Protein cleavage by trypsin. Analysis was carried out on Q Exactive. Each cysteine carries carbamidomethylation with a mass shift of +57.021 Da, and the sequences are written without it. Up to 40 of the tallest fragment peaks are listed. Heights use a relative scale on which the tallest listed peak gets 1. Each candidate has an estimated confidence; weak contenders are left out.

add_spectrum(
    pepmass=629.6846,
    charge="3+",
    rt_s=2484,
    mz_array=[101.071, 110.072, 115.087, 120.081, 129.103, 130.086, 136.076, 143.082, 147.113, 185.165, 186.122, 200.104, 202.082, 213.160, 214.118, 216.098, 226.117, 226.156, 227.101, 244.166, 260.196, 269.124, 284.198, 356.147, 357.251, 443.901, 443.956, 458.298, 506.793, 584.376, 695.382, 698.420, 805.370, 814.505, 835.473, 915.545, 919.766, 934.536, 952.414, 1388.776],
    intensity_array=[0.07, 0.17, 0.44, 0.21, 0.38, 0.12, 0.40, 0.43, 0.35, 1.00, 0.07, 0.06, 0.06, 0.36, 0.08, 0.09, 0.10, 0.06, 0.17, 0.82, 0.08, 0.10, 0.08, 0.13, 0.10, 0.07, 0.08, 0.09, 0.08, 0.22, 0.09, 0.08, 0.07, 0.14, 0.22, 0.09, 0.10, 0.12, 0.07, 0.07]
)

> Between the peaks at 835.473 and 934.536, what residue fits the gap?
A difference of 99.063 is observed; it matches valine (V), residue mass 99.068.

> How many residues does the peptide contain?
18 residues in total.

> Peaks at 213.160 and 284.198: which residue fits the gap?
Spacing 71.038 -> alanine (A), residue mass 71.037.

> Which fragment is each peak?
- a2, 185.165
- y4^2+, 244.166
- y1-H2O, 129.103
- b2, 213.160
- y1, 147.113
- y7, 835.473
- y5, 584.376
- immonium H, 110.072
- int. PE, 227.101
- int. PEE, 356.147
- y8, 934.536
- y1-NH3, 130.086
- int. PQ, 226.117
- int. AGS, 216.098
- y2, 260.196
- b3, 284.198
- y6, 698.420
- y12, 1388.776
- immonium Q, 101.071
- int. AAG, 200.104

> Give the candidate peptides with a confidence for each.
VIAAGSPEEVVHNPQVIK - secure, 99%
Probable co-eluting peptide: AASNTGSLVTLPK (2+), giving b2 143.082, y3 357.251, y4 458.298, y8 814.505, y9 915.545